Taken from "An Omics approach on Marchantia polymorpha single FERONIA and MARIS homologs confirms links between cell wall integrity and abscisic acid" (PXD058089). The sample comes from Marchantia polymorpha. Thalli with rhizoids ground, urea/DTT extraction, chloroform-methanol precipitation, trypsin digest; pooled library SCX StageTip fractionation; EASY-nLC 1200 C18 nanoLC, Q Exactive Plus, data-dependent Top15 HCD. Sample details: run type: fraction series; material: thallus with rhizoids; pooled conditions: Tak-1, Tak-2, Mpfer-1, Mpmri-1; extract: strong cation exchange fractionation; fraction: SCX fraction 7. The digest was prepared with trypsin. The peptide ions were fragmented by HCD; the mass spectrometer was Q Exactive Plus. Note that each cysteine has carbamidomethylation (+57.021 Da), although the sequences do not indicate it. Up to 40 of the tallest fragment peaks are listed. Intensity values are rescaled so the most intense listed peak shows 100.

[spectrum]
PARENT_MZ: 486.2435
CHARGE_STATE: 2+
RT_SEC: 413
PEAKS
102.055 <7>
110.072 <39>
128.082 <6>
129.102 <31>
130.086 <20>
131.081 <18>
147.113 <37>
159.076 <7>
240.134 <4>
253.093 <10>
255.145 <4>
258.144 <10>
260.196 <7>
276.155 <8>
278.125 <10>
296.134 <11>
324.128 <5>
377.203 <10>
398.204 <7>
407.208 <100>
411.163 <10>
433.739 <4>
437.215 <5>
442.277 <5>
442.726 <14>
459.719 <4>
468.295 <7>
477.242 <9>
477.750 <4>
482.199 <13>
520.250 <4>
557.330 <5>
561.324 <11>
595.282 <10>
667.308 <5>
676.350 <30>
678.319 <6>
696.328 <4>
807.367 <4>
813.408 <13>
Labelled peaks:
147.113 → y1 +K
276.155 → y2 +E
377.203 → y3 +T
561.324 → y5 +AL
676.350 → y6 +D
813.408 → y7 +H
407.208 → y7++
442.726 → y8++ +A
159.076 → b2 +SA
296.134 → b3 +H
411.163 → b4 +D
482.199 → b5 +A
595.282 → b6 +L
696.328 → b7 +T
129.102 → y1-H2O
130.086 → y1-NH3
258.144 → y2-H2O
398.204 → y7-H2O++
278.125 → b3-H2O
678.319 → b7-H2O
807.367 → b8-H2O
131.081 → a2
477.242 → p-H2O++
253.093 → int(HD)
324.128 → int(AHD)
437.215 → int(HDAL)
102.055 → Imm-E
110.072 → Imm-H
Candidates, best first:
1. SAHDALTEK [99%]
Modified residues: none | Intensity explained: 89% | Cleavages seen: 8 of 8 | Measured neutral mass: 970.472 Da | Residues the ladder does not order: none